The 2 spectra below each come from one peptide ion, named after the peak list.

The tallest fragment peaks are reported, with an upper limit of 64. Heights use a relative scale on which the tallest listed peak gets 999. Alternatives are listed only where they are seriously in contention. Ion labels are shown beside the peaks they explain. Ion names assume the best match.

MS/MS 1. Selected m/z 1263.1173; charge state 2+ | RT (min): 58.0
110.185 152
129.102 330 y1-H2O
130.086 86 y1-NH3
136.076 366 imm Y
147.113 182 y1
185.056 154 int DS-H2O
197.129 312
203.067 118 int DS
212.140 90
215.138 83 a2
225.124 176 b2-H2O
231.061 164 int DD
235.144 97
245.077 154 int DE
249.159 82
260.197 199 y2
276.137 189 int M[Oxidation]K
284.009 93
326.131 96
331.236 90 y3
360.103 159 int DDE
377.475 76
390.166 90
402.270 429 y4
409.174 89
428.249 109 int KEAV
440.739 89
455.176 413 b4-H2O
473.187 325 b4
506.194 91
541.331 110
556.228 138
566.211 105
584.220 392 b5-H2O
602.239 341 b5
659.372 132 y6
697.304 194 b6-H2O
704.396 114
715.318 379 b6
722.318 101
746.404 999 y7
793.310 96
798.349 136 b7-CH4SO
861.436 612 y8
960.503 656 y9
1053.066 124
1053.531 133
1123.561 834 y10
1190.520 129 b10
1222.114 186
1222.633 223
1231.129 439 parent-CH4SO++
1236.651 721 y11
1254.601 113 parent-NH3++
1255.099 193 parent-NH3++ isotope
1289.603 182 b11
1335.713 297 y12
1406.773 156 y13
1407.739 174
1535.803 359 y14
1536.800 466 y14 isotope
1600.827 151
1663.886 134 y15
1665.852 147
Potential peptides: {"ELDDELM[Oxidation]KEAVLYVDSQEAALK": "confident"}
Matched intensity: 79% | Precursor neutral mass: 2524.220 Da | Residues the ladder does not order: E1-D4, Q17-E18

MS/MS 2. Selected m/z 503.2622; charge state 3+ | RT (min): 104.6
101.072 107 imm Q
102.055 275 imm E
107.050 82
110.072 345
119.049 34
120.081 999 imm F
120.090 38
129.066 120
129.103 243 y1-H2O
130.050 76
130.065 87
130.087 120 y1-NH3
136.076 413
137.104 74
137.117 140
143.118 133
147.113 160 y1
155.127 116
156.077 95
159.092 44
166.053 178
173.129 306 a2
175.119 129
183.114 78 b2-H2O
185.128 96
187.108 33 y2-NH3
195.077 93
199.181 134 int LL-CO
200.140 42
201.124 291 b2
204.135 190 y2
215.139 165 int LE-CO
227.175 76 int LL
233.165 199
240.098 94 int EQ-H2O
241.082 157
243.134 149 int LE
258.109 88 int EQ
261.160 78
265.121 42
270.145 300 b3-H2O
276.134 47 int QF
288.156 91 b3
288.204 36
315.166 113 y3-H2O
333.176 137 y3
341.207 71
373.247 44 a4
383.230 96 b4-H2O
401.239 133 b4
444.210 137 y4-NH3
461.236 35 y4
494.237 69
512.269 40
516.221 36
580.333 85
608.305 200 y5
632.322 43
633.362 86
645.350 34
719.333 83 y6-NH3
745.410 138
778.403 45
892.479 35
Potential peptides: {"ISSLLEEQFQQ[Deamidated]GK": "confident"}
Matched intensity: 58% | Precursor neutral mass: 1506.765 Da | Residues the ladder does not order: I1-S2, L5-Q8

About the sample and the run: The biological source of the sample is Homo sapiens. Protease for the digest: trypsin. Fragmented by HCD.